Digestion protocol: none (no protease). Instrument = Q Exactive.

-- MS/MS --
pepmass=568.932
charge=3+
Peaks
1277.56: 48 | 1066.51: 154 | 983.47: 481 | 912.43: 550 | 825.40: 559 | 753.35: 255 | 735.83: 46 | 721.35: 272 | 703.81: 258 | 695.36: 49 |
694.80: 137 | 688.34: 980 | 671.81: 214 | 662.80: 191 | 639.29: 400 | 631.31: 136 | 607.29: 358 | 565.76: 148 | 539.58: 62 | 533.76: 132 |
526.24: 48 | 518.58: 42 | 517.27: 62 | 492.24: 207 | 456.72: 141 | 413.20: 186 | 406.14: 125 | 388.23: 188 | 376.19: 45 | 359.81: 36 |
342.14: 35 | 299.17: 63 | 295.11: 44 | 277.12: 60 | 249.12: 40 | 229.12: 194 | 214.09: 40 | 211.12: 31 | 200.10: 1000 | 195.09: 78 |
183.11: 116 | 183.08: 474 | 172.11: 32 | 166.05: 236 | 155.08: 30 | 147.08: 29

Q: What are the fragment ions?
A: 388.23 y_4 | 517.27 y_5 | 631.31 y_6 | 688.34 y_7 | 825.40 y_8 | 413.20 y_8++ | 912.43 y_9 | 456.72 y_9++ | 983.47 y_10 | 492.24 y_10++ | 565.76 y_11++ | 639.29 y_12++ | 703.81 y_13++ | 753.35 y_14++ | 200.10 b_2 | 299.17 b_3 | 694.80 b_13++ | 1066.51 y_11-CH4SO | 533.76 y_11-CH4SO++ | 607.29 y_12-CH4SO++ | 671.81 y_13-CH4SO++ | 721.35 y_14-CH4SO++ | 183.08 b_2-NH3 | 172.11 a_2 | 195.09 int. HG | 229.12 int. VE | 249.12 int. EF-CO | 277.12 int. EF | 295.11 int. FM[+15.9949] | 376.19 int. VEF

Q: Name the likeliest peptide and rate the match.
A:
1. AQVEFM[+15.9949]ASHGNEAARA - 99%